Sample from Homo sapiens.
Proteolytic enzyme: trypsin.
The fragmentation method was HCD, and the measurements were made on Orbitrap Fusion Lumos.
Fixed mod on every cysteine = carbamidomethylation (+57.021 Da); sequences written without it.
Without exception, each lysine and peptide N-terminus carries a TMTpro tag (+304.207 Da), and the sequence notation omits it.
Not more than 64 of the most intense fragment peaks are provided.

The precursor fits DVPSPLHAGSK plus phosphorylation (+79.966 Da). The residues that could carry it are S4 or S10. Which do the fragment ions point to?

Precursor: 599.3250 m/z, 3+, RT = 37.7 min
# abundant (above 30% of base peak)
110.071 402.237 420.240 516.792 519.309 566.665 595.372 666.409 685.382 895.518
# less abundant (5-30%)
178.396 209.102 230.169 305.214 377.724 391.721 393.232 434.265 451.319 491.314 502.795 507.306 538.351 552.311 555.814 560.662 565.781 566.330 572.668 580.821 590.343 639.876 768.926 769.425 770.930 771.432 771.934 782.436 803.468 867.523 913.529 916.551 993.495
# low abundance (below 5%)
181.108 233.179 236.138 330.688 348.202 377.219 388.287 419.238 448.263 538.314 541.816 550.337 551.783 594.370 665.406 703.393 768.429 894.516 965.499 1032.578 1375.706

Assigned site S4: DVPS(+79.97)PLHAGSK. S4, not S10, is consistent with y5^2 at 402.237, y3 at 595.372 and y4 at 666.409.

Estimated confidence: high
Ions assigned:
immonium H 110.071
HA-CO internal 181.108
HA internal 209.102
intact tag 305.214
PLH internal 348.202
y5-H2O^2 393.232
y5^2 402.237
PLHA internal 419.238
b1 420.240
y1 451.319
a2 491.314
y7^2 507.306
b7-H3PO4^2 516.792
b2 519.309
y2 538.351
y8-H3PO4^2 541.816
b8-H3PO4^2 552.311
b7^2 565.781
prec-H3PO4^3 566.665
b9-H3PO4^2 580.821
y9-H3PO4^2 590.343
y3 595.372
y10-H3PO4^2 639.876
y4 666.409
b4-H3PO4 685.382
b5-H3PO4 782.436
y5 803.468
b6-H3PO4 895.518
y6 916.551
a6 965.499
b6 993.495
b7-H3PO4 1032.578